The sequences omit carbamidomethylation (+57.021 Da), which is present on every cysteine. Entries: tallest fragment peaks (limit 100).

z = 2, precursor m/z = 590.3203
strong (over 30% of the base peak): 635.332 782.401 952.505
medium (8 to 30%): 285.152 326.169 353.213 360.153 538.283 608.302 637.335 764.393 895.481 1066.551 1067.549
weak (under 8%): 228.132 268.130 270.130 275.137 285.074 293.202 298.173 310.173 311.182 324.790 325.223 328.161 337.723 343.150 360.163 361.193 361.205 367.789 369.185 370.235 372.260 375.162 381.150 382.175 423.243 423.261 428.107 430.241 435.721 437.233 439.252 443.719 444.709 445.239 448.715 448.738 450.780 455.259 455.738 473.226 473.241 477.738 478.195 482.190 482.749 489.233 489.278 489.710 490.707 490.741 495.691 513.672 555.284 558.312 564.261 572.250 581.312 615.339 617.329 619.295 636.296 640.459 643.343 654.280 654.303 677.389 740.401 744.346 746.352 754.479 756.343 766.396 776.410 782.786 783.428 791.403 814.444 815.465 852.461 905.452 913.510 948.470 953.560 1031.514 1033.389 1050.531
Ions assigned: 228.132: b2, 268.130: b3-NH3, 285.152: b3, 310.173: y2, 326.169: int. PDI, 360.153: int. FPD, 423.261: y3, 489.233: int. PDIY, 538.283: y4, 581.312: precursor-H2O++, 617.329: y5-H2O, 635.332: y5, 764.393: y6-H2O, 782.401: y6, 852.461: b8-H2O, 895.481: y7, 952.505: y8, 1066.551: y9, 1067.549: y9 M+1
Candidates:
  INGIFPDIYK, probability 99%
Formula: C57H86N12O15
Monoisotopic mass: 1178.6336 Da
Mass error: -6.4 ppm
From protein: Ectonucleotide pyrophosphatase/phosphodiesterase family member 1 (ENPP1, F1MNS5)
Observed mass: 1178.626 Da
Order not fixed by the main ion series: Y9-K10

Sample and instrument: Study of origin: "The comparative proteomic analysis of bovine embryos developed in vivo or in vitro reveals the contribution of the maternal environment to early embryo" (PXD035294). This one is from Bos taurus. Proteins were digested with trypsin. Instrument of acquisition: timsTOF.